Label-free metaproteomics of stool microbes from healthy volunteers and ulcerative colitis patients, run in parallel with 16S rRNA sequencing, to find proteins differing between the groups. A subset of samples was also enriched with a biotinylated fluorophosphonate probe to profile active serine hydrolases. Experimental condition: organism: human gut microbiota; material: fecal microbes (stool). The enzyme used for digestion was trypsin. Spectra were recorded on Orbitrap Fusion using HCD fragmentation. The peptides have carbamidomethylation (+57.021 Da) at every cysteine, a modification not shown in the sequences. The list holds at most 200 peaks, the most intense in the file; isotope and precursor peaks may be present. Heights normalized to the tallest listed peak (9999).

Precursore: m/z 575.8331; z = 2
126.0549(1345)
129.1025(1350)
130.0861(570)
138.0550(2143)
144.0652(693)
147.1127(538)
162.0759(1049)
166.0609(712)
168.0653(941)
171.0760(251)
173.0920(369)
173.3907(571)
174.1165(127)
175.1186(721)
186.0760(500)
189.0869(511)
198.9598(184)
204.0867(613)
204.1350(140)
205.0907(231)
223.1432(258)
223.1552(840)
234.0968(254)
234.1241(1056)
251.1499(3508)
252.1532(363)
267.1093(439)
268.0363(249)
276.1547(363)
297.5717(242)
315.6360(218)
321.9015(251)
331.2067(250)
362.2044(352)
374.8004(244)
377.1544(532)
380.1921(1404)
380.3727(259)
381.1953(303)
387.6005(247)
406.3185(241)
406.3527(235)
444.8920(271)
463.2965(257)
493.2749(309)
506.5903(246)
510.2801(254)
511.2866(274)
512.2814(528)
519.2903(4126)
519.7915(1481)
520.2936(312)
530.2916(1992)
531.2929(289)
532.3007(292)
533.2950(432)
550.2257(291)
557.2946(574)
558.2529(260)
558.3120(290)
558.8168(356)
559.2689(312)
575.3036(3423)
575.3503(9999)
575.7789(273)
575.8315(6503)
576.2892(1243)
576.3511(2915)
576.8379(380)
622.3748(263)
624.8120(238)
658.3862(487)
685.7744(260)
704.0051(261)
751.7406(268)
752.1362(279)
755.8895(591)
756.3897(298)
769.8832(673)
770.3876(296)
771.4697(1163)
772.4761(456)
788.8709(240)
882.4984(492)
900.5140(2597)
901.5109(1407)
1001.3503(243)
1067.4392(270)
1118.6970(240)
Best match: LHELKPAAGSK
Probability correct: 0.99
Mods: none
Molecular formula: C51H87N15O15
Intensity explained: 43%
Bonds covered: 7 of 10
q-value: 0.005
Order not shown by the fragments: P6-A7, A8-S10
Annotated peaks: 129.1025 (y1-H2O+) | 130.0861 (y1-NH3+) | 147.1127 (y1+) | 223.1552 (a2+) | 251.1499 (b2+) | 252.1532 (b2+ M+1) | 267.1093 (internal HE) | 362.2044 (y4+) | 380.1921 (b3+) | 381.1953 (b3+ M+1) | 493.2749 (b4+) | 510.2801 (y10-H2O++) | 512.2814 (y6-H2O+) | 519.2903 (y10++) | 519.7915 (y10++ M+1) | 520.2936 (y10++ M+2) | 530.2916 (y6+) | 531.2929 (y6+ M+1) | 575.8315 (precursor++) | 658.3862 (y7+) | 771.4697 (y8+) | 772.4761 (y8+ M+1) | 882.4984 (y9-H2O+) | 900.5140 (y9+) | 901.5109 (y9+ M+1)